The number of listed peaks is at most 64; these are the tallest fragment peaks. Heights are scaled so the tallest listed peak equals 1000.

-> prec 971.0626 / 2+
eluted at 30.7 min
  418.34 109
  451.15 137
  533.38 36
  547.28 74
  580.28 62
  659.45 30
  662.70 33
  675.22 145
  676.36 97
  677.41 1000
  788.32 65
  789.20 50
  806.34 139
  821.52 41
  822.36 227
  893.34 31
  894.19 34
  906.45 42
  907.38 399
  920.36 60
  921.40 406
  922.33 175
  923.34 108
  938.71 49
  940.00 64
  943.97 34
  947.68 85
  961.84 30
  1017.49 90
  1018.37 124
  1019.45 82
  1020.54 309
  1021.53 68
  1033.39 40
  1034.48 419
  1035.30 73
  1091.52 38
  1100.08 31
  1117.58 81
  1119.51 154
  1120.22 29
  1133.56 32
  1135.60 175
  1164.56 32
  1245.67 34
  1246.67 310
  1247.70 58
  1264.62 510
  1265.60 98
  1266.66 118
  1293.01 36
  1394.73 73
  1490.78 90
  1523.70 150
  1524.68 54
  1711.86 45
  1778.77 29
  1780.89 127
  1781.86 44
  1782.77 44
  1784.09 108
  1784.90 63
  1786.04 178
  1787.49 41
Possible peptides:
#1 [iTRAQ8plex]-IEQFVITEPEK[iTRAQ8plex] - high, 99%
Mods: an iTRAQ 8-plex tag on the N-terminus and an iTRAQ 8-plex tag on K11
Elemental formula: C75[13C]14H145N19[15N]2O26
Theoretical neutral mass: 1940.1080 Da
Backbone bonds with an ion: 10 of 10
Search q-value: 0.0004
From protein: Serine--tRNA ligase, cytoplasmic (SES1, P07284)
Position in protein: 301-311
Protein's organism: Saccharomyces cerevisiae
Assigned peaks: y1 (451.15), y2 (580.28), y3 (677.41), y4 (806.34), y5 (907.38), y6 (1020.54), y7 (1119.51), y8 (1266.66), y9 (1394.73), y10 (1523.70), b1 (418.34), b2 (547.28), b3 (675.22), b4 (822.36), b5 (921.40), b6 (1034.48), b7 (1135.60), b8 (1264.62), b10 (1490.78), y3-H2O (659.45), y4-H2O (788.32), b6-NH3 (1017.49), b7-H2O (1117.58), b8-H2O (1246.67), a5 (893.34), b5 isotope (922.33), y6 isotope (1021.53), b6 isotope (1035.30), b8 isotope (1265.60), y10 isotope (1524.68)

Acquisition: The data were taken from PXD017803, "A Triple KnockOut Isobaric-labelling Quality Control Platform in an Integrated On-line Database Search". Sample organism: Saccharomyces cerevisiae. Yeast digests labelled with TMTpro following the SL-TMT protocol; analysed on Orbitrap Fusion/Fusion Lumos by real-time search SPS-MS3 or high-resolution MS2. For digestion, trypsin was used. MS/MS fragmentation: CID. Fragment m/z values are accurate only to about 0.5.